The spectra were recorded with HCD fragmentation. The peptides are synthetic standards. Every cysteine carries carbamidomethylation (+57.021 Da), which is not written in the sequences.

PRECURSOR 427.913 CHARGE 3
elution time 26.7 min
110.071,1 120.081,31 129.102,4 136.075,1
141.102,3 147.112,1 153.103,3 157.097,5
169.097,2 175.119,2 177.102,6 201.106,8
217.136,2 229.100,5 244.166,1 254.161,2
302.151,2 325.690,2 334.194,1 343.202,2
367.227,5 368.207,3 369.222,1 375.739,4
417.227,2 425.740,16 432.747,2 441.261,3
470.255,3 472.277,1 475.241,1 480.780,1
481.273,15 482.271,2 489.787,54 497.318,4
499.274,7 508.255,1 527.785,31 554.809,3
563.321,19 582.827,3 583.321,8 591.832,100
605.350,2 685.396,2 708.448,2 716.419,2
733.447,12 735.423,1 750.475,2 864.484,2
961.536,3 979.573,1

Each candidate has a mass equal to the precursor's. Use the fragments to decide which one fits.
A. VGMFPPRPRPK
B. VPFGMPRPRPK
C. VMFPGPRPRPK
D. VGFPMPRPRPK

Answer D: VGFPMPRPRPK. Ion types: b and y; matched: 8 for A, 7 for B, 7 for C and 10 for D.

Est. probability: 0.99
Identified fragments: {"591.83": "y10^2", "489.79": "y8^2", "120.08": "imm F", "563.32": "y9^2", "481.27": "y8-NH3^2", "733.45": "y6-NH3", "583.32": "y10-NH3^2", "201.11": "int(PM-CO)", "367.23": "y6-NH3^2", "229.10": "int(PM)", "157.10": "b2", "375.74": "y6^2", "129.10": "a2", "497.32": "y4", "961.54": "y8-NH3", "554.81": "y9-NH3^2", "441.26": "y7^2", "302.15": "int(GFP)", "750.48": "y6", "864.48": "y7-NH3", "254.16": "int(PR)", "432.75": "y7-NH3^2", "147.11": "y1", "244.17": "y2"}